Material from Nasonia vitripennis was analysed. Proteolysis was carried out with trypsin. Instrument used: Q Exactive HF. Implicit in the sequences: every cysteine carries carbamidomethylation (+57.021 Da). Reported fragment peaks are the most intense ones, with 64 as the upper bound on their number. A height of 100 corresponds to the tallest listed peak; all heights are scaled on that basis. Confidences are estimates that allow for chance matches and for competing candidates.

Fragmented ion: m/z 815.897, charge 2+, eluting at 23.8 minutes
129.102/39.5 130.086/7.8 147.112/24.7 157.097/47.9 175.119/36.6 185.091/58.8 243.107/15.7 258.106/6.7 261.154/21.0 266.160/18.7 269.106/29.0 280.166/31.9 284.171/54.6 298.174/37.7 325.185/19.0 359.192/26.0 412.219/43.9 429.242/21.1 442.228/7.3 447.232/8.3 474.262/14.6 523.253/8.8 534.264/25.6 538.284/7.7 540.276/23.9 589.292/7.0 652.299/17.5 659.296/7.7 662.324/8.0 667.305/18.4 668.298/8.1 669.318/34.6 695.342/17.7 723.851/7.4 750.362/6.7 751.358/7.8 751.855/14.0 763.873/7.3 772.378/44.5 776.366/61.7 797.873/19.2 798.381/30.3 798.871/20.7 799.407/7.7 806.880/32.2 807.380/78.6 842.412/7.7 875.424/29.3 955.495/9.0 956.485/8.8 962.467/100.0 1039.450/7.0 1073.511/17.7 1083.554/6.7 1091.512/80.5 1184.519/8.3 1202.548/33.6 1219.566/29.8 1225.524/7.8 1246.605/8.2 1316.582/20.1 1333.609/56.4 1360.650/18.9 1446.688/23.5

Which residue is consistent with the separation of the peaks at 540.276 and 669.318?
The gap equals 129.042 and corresponds to glutamate (E), which has a residue mass of 129.043.

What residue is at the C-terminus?
That is lysine (K).

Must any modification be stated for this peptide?
No reportable modification.

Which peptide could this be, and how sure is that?
SPLNQESVNQSYHK
Conf.: near certain, 99%
Other possibilities: none

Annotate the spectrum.
129.102 -> y1-H2O; 130.086 -> y1-NH3; 147.112 -> y1; 157.097 -> a2; 185.091 -> b2; 243.107 -> int. NQ; 258.106 -> int. QE; 266.160 -> y2-H2O; 280.166 -> b3-H2O; 284.171 -> y2; 298.174 -> b3; 325.185 -> int. PLN; 412.219 -> b4; 447.232 -> y3; 523.253 -> b5-NH3; 534.264 -> y4; 540.276 -> b5; 652.299 -> b6-NH3; 662.324 -> y5; 667.305 -> y11^2; 669.318 -> b6; 723.851 -> y12^2; 772.378 -> y13^2; 776.366 -> y6; 806.880 -> precursor-H2O^2; 807.380 -> precursor-NH3^2; 962.467 -> y8; 1091.512 -> y9; 1202.548 -> y10-NH3; 1219.566 -> y10; 1316.582 -> y11-NH3; 1333.609 -> y11; 1446.688 -> y12

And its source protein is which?
Acyl-coenzyme A oxidase (A0A7M7G294), residues 662 to 675.